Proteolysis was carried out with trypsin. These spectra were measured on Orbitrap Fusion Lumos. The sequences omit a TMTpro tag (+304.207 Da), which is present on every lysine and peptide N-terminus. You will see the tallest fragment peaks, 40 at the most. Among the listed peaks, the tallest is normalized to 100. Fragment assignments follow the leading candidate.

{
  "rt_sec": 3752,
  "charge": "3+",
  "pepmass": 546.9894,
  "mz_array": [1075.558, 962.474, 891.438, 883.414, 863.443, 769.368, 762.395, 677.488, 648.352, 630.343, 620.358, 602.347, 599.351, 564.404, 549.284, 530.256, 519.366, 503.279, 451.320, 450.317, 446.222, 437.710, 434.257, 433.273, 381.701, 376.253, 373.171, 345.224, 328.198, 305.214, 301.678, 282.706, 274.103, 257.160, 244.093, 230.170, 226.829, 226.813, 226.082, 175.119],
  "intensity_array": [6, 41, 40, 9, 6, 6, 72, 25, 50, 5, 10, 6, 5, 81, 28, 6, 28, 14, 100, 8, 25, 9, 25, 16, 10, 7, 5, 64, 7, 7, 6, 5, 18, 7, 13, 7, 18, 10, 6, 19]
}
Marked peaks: 451.320 [y1 +K] | 564.404 [y2 +I] | 282.706 [y2^2] | 677.488 [y3 +L] | 434.257 [b1 +E] | 549.284 [b2 +S(+27.99)] | 648.352 [b3 +V] | 762.395 [b4 +N] | 891.438 [b5 +E] | 962.474 [b6 +A] | 1075.558 [b7 +L] | 630.343 [b3-18] | 620.358 [a3] | 863.443 [a5] | 226.082 [internal NE-18] | 244.093 [internal NE] | 305.214 [intact tag]
Best match: ES(+27.99)VNEALIK (prob. 90%)
Modified residues: formylation on S2
Calculated monoisotopic mass: 1637.9485 Da
Precursor mass error: -1.3 ppm
Share of listed intensity explained: 63%
Bond coverage: 8 of 8
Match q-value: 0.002
From protein: Glyceraldehyde-3-phosphate dehydrogenase (gapdh, Q6MP20)
Measured neutral mass: 1637.946 Da